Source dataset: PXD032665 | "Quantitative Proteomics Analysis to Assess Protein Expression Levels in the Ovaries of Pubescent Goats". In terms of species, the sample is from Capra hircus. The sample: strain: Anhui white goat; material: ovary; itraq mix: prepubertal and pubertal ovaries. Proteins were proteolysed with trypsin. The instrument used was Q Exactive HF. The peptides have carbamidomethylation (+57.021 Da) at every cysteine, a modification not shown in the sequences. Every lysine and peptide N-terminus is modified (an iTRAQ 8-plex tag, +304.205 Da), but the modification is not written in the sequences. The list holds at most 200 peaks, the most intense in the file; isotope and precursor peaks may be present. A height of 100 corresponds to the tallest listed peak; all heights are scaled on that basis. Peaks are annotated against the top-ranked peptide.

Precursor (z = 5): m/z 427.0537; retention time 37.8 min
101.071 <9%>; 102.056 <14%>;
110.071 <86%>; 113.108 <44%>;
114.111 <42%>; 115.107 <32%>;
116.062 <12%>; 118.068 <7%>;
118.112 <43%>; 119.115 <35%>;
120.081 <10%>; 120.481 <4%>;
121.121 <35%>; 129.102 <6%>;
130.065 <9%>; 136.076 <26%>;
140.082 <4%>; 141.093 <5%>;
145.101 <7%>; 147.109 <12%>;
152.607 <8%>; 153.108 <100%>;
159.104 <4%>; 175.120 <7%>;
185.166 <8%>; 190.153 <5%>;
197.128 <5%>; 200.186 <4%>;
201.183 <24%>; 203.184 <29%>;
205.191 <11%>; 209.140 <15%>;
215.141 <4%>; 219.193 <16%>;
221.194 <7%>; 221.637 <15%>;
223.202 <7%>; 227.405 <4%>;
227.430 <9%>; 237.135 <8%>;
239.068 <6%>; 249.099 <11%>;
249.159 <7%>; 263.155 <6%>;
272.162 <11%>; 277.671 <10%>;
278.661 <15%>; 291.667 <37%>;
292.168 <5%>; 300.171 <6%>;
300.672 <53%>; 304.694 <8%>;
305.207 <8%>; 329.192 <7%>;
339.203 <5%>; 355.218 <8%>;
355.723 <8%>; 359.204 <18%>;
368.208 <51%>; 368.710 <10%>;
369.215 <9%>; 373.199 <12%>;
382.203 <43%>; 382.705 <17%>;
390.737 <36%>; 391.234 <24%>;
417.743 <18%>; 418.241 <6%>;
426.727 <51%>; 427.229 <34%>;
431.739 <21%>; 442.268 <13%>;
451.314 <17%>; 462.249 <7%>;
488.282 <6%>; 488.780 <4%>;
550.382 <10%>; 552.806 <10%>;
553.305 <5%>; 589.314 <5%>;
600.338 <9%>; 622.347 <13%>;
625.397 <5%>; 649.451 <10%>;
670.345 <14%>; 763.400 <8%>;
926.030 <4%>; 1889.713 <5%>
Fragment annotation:
| m/z | ion |
|---|---|
| 451.314 | y1+ +K |
| 550.382 | y2+ +V |
| 649.451 | y3+ +V |
| 442.268 | b1+ +H |
| 221.637 | b1++ |
| 272.162 | b2++ +T |
| 600.338 | b3+ +G |
| 300.672 | b3++ |
| 763.400 | b4+ +Y |
| 382.203 | b4++ |
| 431.739 | b5++ +V |
| 488.282 | b6++ +I |
| 552.806 | b7++ +E |
| 263.155 | b2-H2O++ |
| 291.667 | b3-H2O++ |
| 373.199 | b4-H2O++ |
| 101.071 | Imm-Q |
| 102.056 | Imm-E |
| 110.071 | Imm-H |
| 136.076 | Imm-Y |
| 113.108 | reporter |
| 114.111 | reporter |
| 115.107 | reporter |
| 118.112 | reporter |
| 119.115 | reporter |
| 121.121 | reporter |
| 292.168 | b3-H2O++ iso1 |
| 382.705 | b4++ iso1 |
| 488.780 | b6++ iso1 |
| 553.305 | b7++ iso1 |
Sequence: HTGYVIELQHVVK
Estimated confidence: very high
Other possibilities: none in contention
PTMs: only the fixed ones
Molecular formula: C84[13C]14H159N25[15N]2O25
Matched intensity: 47%
Backbone bonds with an ion: 10 of 12
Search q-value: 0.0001